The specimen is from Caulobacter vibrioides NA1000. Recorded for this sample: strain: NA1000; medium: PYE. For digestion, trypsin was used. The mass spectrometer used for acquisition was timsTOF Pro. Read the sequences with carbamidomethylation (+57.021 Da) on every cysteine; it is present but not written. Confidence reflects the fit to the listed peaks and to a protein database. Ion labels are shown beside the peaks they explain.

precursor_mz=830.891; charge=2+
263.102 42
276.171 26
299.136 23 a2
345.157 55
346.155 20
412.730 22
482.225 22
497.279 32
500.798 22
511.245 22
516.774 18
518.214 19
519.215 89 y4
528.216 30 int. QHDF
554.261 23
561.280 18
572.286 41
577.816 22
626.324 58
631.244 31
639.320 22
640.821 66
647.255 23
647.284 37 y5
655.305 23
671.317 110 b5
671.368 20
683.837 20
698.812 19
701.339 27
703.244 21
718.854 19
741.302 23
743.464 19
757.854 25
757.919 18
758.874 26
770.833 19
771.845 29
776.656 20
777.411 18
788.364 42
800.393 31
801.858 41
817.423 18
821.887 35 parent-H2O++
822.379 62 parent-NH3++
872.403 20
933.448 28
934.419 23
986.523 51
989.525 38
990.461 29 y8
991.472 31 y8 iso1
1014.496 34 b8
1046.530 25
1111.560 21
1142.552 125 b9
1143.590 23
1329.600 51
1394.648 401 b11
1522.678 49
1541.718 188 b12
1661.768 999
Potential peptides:
1) YYSTRPFVQHDFT (55%)
Observed mass: 1659.767 Da